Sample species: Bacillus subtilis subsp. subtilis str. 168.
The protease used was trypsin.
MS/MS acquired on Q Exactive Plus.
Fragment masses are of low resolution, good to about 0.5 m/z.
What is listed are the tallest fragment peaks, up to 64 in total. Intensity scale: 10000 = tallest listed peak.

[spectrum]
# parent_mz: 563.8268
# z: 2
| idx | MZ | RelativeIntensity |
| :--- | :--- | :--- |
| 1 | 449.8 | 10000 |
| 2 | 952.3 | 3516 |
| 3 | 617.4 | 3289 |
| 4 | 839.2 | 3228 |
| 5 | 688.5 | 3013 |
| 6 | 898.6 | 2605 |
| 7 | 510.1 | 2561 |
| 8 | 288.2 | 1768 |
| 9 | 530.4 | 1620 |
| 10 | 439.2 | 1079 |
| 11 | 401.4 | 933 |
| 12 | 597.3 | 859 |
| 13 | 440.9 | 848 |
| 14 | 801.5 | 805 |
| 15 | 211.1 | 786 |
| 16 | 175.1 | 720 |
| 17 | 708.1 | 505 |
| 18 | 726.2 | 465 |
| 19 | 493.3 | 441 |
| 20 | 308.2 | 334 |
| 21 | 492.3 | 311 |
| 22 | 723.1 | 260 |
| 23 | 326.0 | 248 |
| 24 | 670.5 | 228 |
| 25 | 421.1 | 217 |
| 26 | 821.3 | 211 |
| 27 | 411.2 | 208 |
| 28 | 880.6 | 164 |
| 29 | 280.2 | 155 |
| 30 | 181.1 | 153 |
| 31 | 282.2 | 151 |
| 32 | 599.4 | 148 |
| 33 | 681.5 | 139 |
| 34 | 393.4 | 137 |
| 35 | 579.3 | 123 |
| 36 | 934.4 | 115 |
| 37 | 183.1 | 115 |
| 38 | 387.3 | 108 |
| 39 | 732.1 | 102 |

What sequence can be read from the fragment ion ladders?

Precursor m/z 563.8268, charge 2+, neutral mass 1125.639 Da.

The y series goes from the C-terminus, and its starting value is water plus a proton (19.018):
y1 175.1: +156.1 = R
y2 288.2: +113.1 = L/I
y4 530.4: +242.2 = a gap that fits E + L/I, or K/Q + N (order open)
y5 617.4: +87.0 = S
y6 688.5: +71.1 = A
y7 801.5: +113.0 = L/I
y8 898.6: +97.1 = P
MH+ exceeds the last y ion by 228.0, corresponding to a gap that fits D + L/I, or E + V, or M + P, or N + N (order open)

b series read N-terminus first; origin at a proton (1.007):
b ion 326.0: +325.0 = a gap, left open
b ion 439.2: +113.2 = L/I
b ion 510.1: +70.9 = A
b ion 597.3: +87.2 = S
b ion 726.2: +128.9 = E
b ion 839.2: +113.0 = L/I
b ion 952.3: +113.1 = L/I
Whole peptide (MH+, less water) minus the last b ion: 156.3 = R

So far the sequence reads [228.0 Da]PLASELLR, with masses in place of the unread parts. I and L are not distinguished.

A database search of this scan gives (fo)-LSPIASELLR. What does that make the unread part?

The gap of 228.0 is (fo)-LS, calculated 228.111.
Its calculated mass is 1125.639 Da, and the precursor gives 1125.639.

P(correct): 90%
Matched peaks: {"y8²⁺": 449.8, "b9": 952.3, "y5": 617.4, "b8": 839.2, "y6": 688.5, "y8": 898.6, "b5": 510.1, "y2": 288.2, "y4": 530.4, "b4": 439.2, "y3 or y7²⁺": 401.4, "b6": 597.3, "y8-H2O²⁺": 440.9, "y7": 801.5, "b2-H2O": 211.1, "y1": 175.1, "b7": 726.2, "b3-H2O": 308.2, "b5-H2O": 492.3, "b3": 326.0, "y6-H2O": 670.5, "b4-H2O": 421.1, "b8-H2O": 821.3, "a4": 411.2, "b6-H2O": 579.3}